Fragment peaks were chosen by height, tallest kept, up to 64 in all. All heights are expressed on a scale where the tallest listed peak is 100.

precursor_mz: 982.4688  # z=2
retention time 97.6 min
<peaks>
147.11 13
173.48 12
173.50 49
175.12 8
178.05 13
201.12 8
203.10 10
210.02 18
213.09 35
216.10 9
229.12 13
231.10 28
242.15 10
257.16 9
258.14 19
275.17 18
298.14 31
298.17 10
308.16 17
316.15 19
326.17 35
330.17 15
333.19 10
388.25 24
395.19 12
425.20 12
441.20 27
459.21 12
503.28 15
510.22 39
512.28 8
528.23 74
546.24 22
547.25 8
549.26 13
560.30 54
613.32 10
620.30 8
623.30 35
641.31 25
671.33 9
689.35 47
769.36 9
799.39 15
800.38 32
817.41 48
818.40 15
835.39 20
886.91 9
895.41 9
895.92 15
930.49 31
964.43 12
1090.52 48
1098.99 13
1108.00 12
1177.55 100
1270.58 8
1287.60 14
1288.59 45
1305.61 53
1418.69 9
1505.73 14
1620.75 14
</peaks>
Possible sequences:
1) ETIDSIQSC[Carbamidomethyl]IQEGDIQK (firm)
Modified residues: carbamidomethylation on C9; Explained intensity: 71%; Cleavages seen: 15 of 16; Organism: Mus musculus; Residues the ladder does not order: E1-T2
Marked peaks: 147.11 y(1), 201.12 int SI, 203.10 a(2), 213.09 b(2)-H2O, 216.10 int QS, 229.12 int ID, 231.10 b(2), 242.15 int IQ, 257.16 y(2)-H2O, 258.14 y(2)-NH3, 275.17 y(2), 298.14 int IDS-H2O, 316.15 int IDS, 326.17 b(3)-H2O, 330.17 int TID, 388.25 y(3), 441.20 b(4)-H2O, 459.21 b(4), 503.28 y(4), 528.23 b(5)-H2O, 546.24 b(5), 560.30 y(5), 641.31 b(6)-H2O, 671.33 y(6)-H2O, 689.35 y(6), 799.39 y(7)-H2O, 800.38 y(7)-NH3, 817.41 y(7), 930.49 y(8), 1090.52 y(9), 1177.55 y(10), 1287.60 y(11)-H2O, 1288.59 y(11)-NH3, 1305.61 y(11), 1418.69 y(12), 1505.73 y(13), 1620.75 y(14)

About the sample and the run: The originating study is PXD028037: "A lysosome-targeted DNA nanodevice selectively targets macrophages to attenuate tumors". Origin (species): Mus musculus. The sample was digested using trypsin. Instrument: Orbitrap Fusion Lumos, HCD.